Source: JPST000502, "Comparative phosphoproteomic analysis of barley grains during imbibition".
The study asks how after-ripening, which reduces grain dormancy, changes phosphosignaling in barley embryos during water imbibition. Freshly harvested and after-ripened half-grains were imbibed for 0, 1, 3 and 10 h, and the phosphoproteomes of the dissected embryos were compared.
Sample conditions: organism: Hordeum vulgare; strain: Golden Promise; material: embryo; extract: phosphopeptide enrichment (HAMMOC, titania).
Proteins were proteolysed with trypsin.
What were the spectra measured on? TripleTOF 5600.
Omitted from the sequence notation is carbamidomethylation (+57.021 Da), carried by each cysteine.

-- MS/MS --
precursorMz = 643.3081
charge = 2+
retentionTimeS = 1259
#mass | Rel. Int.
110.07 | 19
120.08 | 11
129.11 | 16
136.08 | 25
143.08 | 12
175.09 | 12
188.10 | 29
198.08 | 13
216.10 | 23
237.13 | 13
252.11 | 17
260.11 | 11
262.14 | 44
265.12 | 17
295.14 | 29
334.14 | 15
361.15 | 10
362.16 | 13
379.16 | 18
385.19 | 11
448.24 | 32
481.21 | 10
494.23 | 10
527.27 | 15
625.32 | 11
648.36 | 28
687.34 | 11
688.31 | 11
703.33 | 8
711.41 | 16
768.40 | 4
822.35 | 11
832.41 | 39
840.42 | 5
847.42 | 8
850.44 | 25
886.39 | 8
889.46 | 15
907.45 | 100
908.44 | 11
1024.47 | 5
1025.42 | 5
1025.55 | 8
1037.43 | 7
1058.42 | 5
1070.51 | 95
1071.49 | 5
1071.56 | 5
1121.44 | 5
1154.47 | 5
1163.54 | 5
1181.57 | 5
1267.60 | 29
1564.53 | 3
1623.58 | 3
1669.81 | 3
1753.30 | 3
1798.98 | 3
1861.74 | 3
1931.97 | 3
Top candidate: NTYGW(ox)SISVDK
Assignment confidence: 90%
Could also be: none in contention
Formula: C57H84N14O20 | Theoretical neutral mass: 1284.5986 Da | Precursor mass error: +2.3 ppm | Matched intensity: 50% | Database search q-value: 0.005
Assignments: 136.08 -> Imm-Y | 188.10 -> a2 | 216.10 -> b2 | 262.14 -> y2 | 361.15 -> b3-H2O | 379.16 -> b3 | 448.24 -> y4 | 648.36 -> y6 | 832.41 -> y7-H2O | 850.44 -> y7 | 907.45 -> y8 | 1024.47 -> b9 | 1070.51 -> y9